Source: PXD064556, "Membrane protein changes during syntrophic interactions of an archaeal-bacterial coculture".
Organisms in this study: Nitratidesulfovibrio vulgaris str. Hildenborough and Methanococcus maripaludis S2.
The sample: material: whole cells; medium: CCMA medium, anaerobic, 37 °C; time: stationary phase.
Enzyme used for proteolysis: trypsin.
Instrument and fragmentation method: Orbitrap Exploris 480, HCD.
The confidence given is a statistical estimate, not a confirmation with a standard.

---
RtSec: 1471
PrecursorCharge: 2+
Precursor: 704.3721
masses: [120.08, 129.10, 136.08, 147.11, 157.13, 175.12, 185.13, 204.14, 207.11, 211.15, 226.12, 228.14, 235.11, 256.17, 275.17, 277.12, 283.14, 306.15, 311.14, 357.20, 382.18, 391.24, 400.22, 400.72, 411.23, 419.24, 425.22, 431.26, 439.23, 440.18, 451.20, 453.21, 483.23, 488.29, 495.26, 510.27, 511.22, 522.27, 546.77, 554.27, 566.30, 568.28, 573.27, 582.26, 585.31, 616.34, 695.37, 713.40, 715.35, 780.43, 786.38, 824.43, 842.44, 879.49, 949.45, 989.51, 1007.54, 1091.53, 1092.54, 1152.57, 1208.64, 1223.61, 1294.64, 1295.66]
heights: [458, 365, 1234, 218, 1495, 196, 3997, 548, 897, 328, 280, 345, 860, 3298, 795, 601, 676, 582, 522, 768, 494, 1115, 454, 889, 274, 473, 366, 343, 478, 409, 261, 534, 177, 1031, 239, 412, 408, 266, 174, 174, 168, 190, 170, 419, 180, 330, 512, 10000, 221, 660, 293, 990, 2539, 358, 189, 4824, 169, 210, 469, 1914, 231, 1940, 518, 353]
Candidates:
#1 IAAYFEPQGGVAGK - 99%
Modified residues: none; Protein's organism: Nitratidesulfovibrio vulgaris; Observed mass: 1406.730 Da; Order not fixed by the main ion series: G10-V11
Marked peaks: 120.08 (immonium F) | 129.10 (y1-H2O) | 136.08 (immonium Y) | 147.11 (y1) | 157.13 (a2) | 185.13 (b2) | 204.14 (y2) | 207.11 (internal AY-CO) | 226.12 (internal PQ) | 228.14 (internal GVA) | 235.11 (internal AY) | 256.17 (b3) | 275.17 (y3) | 277.12 (internal FE) | 283.14 (internal YF-CO) | 306.15 (internal AAY) | 311.14 (internal YF) | 357.20 (y8++) | 382.18 (internal AYF) | 431.26 (y5) | 439.23 (internal PQGGV) | 453.21 (internal AAYF) | 488.29 (y6) | 495.26 (y10++) | 510.27 (internal PQGGVA) | 566.30 (b5) | 568.28 (y11-NH3++) | 616.34 (y7) | 713.40 (y8) | 824.43 (y9-H2O) | 842.44 (y9) | 989.51 (y10) | 1152.57 (y11) | 1223.61 (y12) | 1294.64 (y13)